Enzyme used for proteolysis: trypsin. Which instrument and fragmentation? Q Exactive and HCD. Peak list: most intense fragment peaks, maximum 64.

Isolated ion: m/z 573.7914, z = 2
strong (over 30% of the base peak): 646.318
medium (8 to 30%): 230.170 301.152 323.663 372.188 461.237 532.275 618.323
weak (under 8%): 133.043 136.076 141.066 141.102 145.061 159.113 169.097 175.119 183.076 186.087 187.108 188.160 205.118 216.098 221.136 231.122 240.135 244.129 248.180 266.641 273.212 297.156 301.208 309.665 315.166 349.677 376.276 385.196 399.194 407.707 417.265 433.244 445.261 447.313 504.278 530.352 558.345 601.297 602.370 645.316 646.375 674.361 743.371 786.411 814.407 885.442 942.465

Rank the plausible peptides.
(tmt)-AC(cam)ANPAAGSV, 99%

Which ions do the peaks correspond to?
[(646.318, "b4"), (461.237, "b2"), (532.275, "b3"), (230.170, "intact tag"), (618.323, "a4"), (169.097, "PA internal"), (814.407, "b6"), (205.118, "y2"), (187.108, "y2-H2O"), (504.278, "a3"), (743.371, "b5"), (244.129, "y3-H2O"), (786.411, "a6"), (301.208, "b1"), (141.102, "PA-CO internal"), (240.135, "PAA internal"), (145.061, "GS internal"), (186.087, "AN internal"), (885.442, "b7"), (315.166, "y4-H2O"), (433.244, "a2"), (216.098, "AGS internal"), (273.212, "a1"), (942.465, "b8"), (297.156, "PAAG internal"), (133.043, "imm. C(cam)")]

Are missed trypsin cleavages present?
None.

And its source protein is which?
Phosphoglycerate kinase 1 (PGK1, P00558), residues 107 to 116.

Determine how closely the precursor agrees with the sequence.
The expected m/z is 573.7924, making the error -1.7 ppm.

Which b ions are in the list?
b1, b2, b3, b4, b5, b6, b7 and b8.